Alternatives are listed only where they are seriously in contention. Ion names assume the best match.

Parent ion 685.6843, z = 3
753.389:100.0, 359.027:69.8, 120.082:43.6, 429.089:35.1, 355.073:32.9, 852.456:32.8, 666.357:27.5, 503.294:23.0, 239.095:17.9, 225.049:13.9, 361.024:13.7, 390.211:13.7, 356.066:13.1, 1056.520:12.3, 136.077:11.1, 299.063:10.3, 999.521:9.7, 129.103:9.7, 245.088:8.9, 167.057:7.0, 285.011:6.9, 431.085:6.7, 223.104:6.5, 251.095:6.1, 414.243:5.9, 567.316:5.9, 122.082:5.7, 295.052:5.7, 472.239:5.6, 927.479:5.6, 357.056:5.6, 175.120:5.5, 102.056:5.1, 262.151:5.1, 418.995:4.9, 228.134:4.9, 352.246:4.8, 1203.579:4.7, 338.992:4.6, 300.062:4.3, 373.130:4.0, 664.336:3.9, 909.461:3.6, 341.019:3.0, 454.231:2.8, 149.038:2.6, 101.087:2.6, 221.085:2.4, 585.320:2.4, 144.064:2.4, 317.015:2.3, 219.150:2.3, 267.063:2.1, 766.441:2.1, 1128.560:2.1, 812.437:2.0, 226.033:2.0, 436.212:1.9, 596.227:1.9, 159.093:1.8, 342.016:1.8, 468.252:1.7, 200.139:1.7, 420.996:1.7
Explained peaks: a1 at 102.056 | F immonium at 120.082 | Y immonium at 136.077 | y1 at 175.120 | internal-LN-CO at 200.139 | internal-LN at 228.134 | y2 at 262.151 | y3 at 390.211 | b4-H2O at 454.231 | b4 at 472.239 | y4 at 503.294 | b5-H2O at 567.316 | b5 at 585.320 | y5 at 666.357 | y6 at 753.389 | y7 at 852.456 | b8-H2O at 909.461 | b8 at 927.479 | y8 at 999.521 | b9 at 1056.520 | y9 at 1128.560 | b10 at 1203.579
First choice: EDKVLNLDEFVSYLQSR
Confidence in the match: very strong, 99%
Mods: none
Explained intensity: 49%
Bonds covered: 11 of 16

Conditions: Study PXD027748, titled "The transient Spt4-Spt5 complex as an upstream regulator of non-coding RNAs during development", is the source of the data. This sample is of Paramecium tetraurelia origin. Experimental condition: material: whole-cell extract; time: beginning of sexual cycle (meiosis); medium: WGP medium, then starved; extract: anti-FLAG immunoprecipitate. Proteins were digested with trypsin. These spectra were measured on Q Exactive.